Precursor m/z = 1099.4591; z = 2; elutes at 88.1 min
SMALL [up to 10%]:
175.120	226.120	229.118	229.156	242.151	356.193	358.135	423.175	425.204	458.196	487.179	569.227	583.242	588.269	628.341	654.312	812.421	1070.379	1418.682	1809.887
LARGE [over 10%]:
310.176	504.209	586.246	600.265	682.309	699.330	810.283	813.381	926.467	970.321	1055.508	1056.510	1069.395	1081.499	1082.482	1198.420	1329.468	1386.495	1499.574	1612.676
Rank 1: VEDNQIIGMEVC[+57.0215]GEC[+57.0215]C[+57.0215]ER (prob. 99%)
PTMs: carbamidomethylation on C12, carbamidomethylation on C15 and carbamidomethylation on C16; Monoisotopic mass: 2196.8908 Da; Error: +5.8 ppm; Bonds covered: 11 of 17; Protein match: Uncharacterized protein (NEMVEDRAFT_v1g243872, A7SA07); Protein positions: 82-99; Observed mass: 2196.904 Da; Order taken from the database: V1-E2, D3-N4, G13-E17
Peak assignments: y1+ = 175.120 | b2+ = 229.118 | QI internal = 242.151 | NQI internal = 356.193 | DNQ internal = 358.135 | b4+ = 458.196 | EDNQ internal = 487.179 | b5-NH3+ = 569.227 | b5+ = 586.246 | b6-NH3+ = 682.309 | b6+ = 699.330 | y6+ = 810.283 | b7+ = 812.421 | y7+ = 970.321 | y8+ = 1069.395 | y9+ = 1198.420 | y10+ = 1329.468 | y11+ = 1386.495 | y12+ = 1499.574 | y13+ = 1612.676

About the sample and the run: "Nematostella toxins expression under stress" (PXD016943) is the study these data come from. Species: Nematostella vectensis. Experimental condition: material: whole polyps (3 females pooled); strain: North Carolina population; treatment: control (20 °C, normal conditions). The sample was digested using trypsin. Instrument: Q Exactive; fragmentation: HCD.